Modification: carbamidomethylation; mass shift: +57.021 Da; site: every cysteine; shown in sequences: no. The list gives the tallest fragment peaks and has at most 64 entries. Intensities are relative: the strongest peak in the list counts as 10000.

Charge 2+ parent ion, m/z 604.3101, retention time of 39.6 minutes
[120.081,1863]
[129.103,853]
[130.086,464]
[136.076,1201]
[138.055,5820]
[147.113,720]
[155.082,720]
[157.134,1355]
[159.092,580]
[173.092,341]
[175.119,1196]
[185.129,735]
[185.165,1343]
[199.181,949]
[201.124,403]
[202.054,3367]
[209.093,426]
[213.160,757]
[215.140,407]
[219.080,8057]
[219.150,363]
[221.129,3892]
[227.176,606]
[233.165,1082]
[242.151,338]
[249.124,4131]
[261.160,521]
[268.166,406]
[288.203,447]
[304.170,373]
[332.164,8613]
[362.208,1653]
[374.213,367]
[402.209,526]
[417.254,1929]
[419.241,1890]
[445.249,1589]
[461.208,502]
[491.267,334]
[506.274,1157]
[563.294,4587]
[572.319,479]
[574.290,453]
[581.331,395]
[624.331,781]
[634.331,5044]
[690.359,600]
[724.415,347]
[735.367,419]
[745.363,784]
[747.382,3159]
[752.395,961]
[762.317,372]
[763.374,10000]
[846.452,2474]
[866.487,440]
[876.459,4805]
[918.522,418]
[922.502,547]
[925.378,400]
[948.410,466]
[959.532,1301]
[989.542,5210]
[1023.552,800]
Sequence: AM(+15.99)LIEAGSPFR
Confidence: 99%
Chemical formula: C53H86N14O16S
Intensity explained: 57%
Protein: Transformation/transcription domain-associated protein (TRRAP, Q9Y4A5)
Organism: Homo sapiens
Measured neutral mass: 1206.606 Da
Order not fixed by the main ion series: A1-M2, P9-F10
Peak labels:
* 120.081 = Imm-F
* 155.082 = b2-CH4SO
* 175.119 = y1
* 199.181 = int(LI-CO)
* 219.080 = b2
* 227.176 = int(LI)
* 268.166 = b3-CH4SO
* 304.170 = a3
* 332.164 = b3
* 374.213 = int(M(+15.99)LI)
* 417.254 = a4
* 419.241 = y3
* 445.249 = b4
* 506.274 = y4
* 563.294 = y5
* 574.290 = b5
* 581.331 = b6-CH4SO
* 634.331 = y6
* 745.363 = y7-H2O
* 763.374 = y7
* 876.459 = y8
* 989.542 = y9

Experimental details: Source species: Homo sapiens. The sample was digested using trypsin. Which fragmentation method? HCD.